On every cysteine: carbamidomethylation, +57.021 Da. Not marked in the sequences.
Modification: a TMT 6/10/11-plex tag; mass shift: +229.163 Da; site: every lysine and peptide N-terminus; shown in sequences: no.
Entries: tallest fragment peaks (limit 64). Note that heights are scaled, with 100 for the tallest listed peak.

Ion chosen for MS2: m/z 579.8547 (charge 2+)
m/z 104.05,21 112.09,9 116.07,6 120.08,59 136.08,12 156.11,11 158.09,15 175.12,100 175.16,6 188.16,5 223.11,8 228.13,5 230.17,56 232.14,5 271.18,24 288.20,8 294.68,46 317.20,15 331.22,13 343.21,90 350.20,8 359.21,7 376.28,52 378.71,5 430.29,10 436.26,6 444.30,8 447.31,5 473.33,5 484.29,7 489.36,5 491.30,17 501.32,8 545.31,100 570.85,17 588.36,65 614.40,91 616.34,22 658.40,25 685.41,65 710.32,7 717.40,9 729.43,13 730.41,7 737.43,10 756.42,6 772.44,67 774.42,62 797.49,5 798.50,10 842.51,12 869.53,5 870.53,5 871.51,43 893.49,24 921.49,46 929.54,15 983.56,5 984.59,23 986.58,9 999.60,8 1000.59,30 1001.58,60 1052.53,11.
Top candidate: SLDINVLR (confidence 99%)
Modifications: only the fixed ones
Formula: C48[13C]4H92N13[15N]O15
Calculated monoisotopic mass: 1157.6971 Da
Share of listed intensity explained: 42%
Cleavages seen: 7 of 7
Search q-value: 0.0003
Taxon: Mus musculus
Precursor neutral mass: 1157.695 Da
Order taken from the database: none
Assigned peaks: 175.12 y1+, 288.20 y2+, 501.32 y4+, 614.40 y5+, 729.43 y6+, 842.51 y7+, 317.20 b1+, 430.29 b2+, 545.31 b3+, 658.40 b4+, 772.44 b5+, 871.51 b6+, 984.59 b7+, 158.09 y1-NH3+, 271.18 y2-NH3+, 484.29 y4-NH3+, 570.85 p-H2O++, 112.09 immonium R-NH3, 230.17 tag ion
Probably co-isolated: TLGDTGFMPPDK (3+, m/z 579.65): 376.28 y1+, 444.30 b2+, 491.30 y2+, 588.36 y3+, 685.41 y4+, 717.40 b5+, 774.42 b6+, 921.49 b7+, 1052.53 b8+

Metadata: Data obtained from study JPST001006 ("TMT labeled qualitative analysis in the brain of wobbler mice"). Source organism: Mus musculus. Proteins were proteolysed with trypsin. The data come from Q Exactive.